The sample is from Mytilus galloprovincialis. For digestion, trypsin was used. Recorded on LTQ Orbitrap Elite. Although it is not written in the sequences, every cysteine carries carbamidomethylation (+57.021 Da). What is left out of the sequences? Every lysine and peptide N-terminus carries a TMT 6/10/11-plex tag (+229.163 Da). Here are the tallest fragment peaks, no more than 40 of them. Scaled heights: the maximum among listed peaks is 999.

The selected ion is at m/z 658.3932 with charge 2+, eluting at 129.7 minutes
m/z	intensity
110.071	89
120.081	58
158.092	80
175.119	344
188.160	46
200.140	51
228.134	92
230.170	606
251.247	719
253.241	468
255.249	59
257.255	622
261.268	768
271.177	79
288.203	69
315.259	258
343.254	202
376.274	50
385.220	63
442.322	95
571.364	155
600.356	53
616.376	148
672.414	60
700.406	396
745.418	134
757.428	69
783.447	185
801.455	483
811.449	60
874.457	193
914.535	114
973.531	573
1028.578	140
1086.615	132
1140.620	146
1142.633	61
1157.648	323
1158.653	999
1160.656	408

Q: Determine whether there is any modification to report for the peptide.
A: No, there is none to report.

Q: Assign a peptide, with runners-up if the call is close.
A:
1) IVEETLNLR: 99%

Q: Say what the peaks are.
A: 158.092: y1-NH3; 175.119: y1; 230.170: intact tag; 271.177: y2-NH3; 288.203: y2; 315.259: a1; 343.254: b1; 385.220: y3-NH3; 442.322: b2; 571.364: b3; 616.376: y5; 672.414: a4; 700.406: b4; 745.418: y6; 783.447: b5-H2O; 801.455: b5; 874.457: y7; 914.535: b6; 973.531: y8; 1028.578: b7

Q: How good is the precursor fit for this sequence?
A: Theory gives m/z 658.3928; the error is then +0.6 ppm.

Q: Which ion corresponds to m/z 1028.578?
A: m/z 1028.578 corresponds to b7, i.e. the first 7 residues (IVEETLN), charge 1+.

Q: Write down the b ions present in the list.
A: b1, b2, b3, b4, b5, b6 and b7.

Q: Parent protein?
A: Arp2/3 complex 34 kDa subunit (MGAL_10B049048, A0A8B6CTE1), residues 10 to 18.